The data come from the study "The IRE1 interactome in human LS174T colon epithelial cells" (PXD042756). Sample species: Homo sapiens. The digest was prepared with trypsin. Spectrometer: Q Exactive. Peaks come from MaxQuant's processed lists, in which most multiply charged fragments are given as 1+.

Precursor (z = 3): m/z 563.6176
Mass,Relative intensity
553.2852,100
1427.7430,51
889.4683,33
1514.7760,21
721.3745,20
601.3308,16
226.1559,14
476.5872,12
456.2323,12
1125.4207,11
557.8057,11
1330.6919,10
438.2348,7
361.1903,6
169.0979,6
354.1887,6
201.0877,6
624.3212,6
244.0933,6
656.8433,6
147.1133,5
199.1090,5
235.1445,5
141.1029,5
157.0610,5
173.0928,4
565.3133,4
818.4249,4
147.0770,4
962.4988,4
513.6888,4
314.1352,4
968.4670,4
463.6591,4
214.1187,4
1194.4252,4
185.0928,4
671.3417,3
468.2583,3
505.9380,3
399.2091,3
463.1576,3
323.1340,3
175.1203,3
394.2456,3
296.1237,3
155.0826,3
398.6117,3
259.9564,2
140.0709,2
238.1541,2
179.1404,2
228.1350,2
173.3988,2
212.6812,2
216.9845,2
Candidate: SSSPESPKPAPAPGSHR (99%)
Modifications: none
Molecular formula: C71H113N23O25
Mass error: +1.9 ppm
Matched intensity: 76%
Backbone bonds with an ion: 12 of 16
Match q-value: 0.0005
Protein match: Serine/arginine repetitive matrix protein 2 (SRRM2, Q9UQ35)
Taxon: Homo sapiens
Specificity: one end was not made by the enzyme
Residues the ladder does not order: P7-K8, P9-A10, S15-H16
Explained peaks:
internal-PA-CO 141.1029
a_2+ 147.0770
internal-PG 155.0826
b_2-H2O+ 157.0610
internal-PA 169.0979
y_1+ 175.1203
internal-SP 185.0928
internal-PK 226.1559
b_3-H2O+ 244.0933
internal-SPE-H2O 296.1237
internal-SPE 314.1352
y_7++ 361.1903
internal-PKPA 394.2456
y_3+ 399.2091
y_4+ 456.2323
y_14+++ 476.5872
y_5+ 553.2852
y_11++ 557.8057
y_12++ 601.3308
y_6+ 624.3212
y_13-H2O++ 656.8433
y_7+ 721.3745
y_9+ 889.4683
b_10+ 968.4670
y_13+ 1330.6919
y_14+ 1427.7430
y_15+ 1514.7760